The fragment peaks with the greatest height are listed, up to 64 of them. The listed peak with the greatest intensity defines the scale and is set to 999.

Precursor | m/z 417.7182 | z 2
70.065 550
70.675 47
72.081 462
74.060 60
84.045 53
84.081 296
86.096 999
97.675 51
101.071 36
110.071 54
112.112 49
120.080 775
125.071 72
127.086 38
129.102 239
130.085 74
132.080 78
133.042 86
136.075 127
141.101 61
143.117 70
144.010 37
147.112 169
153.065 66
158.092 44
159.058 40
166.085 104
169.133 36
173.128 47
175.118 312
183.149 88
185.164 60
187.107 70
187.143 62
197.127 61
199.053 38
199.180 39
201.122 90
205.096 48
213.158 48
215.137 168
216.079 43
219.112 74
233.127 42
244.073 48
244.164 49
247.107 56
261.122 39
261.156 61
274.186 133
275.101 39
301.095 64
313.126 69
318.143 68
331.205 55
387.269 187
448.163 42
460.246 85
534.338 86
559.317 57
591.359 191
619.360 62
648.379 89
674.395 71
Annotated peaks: 175.118 (y1), 274.186 (y2), 387.269 (y3), 534.338 (y4), 591.359 (y5), 648.379 (y6), 244.073 (b2), 301.095 (b3), 448.163 (b4), 158.092 (y1-NH3), 159.058 (a1), 216.079 (a2), 185.164 (internal LV-CO), 205.096 (internal GF), 213.158 (internal LV), 261.156 (internal FL), 72.081 (imm V), 86.096 (imm L/I), 120.080 (imm F), 133.042 (imm C(cam))
Top hit: [Delta:H(2)C(2)]-C[Carbamidomethyl]GGFLVR
Assignment confidence: 85%
Monoisotopic mass: 833.4218 Da
Matched intensity: 50%
Bonds covered: 6 of 6
From protein: Cathepsin G (CTSG, P08311)
Residues: 49-55
Protein's organism: Homo sapiens
Measured neutral mass: 833.422 Da

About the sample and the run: The sample material stems from Homo sapiens. Sample details: material: dental calculus (archaeological). The peptides come from proteins digested with trypsin. Which instrument and fragmentation? Q Exactive Plus and HCD.